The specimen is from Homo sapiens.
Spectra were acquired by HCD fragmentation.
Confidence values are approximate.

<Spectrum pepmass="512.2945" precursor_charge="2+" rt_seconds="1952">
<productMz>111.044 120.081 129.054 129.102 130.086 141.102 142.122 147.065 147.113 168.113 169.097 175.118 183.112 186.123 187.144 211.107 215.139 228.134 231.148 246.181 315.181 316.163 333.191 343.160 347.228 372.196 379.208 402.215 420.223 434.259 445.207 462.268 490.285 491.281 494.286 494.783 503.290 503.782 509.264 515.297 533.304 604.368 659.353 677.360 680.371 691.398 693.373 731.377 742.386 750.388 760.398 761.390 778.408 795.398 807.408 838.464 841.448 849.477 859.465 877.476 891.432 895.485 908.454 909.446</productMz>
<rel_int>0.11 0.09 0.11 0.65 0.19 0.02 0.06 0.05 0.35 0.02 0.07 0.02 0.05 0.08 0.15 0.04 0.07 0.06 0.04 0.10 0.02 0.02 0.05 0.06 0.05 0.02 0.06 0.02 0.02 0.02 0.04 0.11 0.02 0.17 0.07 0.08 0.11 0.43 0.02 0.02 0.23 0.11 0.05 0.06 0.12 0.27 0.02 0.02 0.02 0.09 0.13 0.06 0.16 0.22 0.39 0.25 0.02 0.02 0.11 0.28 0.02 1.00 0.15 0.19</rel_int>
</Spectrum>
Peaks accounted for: 147.113 y1 +K, 246.181 y2 +V, 347.228 y3 +T, 434.259 y4 +S, 491.281 y5 +G, 604.368 y6 +L, 691.398 y7 +S, 838.464 y8 +F, 895.485 y9 +G, 186.123 b2 +KG, 333.191 b3 +F, 420.223 b4 +S, 533.304 b5 +L, 677.360 b7 +GS, 778.408 b8 +T, 877.476 b9 +V, 129.102 y1-18, 130.086 y1-17, 168.113 b2-18, 169.097 b2-17, 315.181 b3-18, 316.163 b3-17, 402.215 b4-18, 515.297 b5-18, 659.353 b7-18, 760.398 b8-18, 859.465 b9-18, 849.477 a9, 503.290 precursor-18^2+, 503.782 precursor-17^2+, 120.081 Imm-F
Proposed peptide: KGFSLGSTVK, 99%
Molecular formula: C46H78N12O14 | Share of listed intensity explained: 66% | Bonds covered: 9 of 9 | Protein: Guanylate-binding protein 3 (GBP3, Q9H0R5) | Precursor neutral mass: 1022.574 Da | Order not shown by the fragments: none
Likely also present: ITGGGSGIGFR (2+, m/z 511.27): 175.118 y1, 215.139 b2, 379.208 y3, 750.388 y8, 807.408 y9, 908.454 y10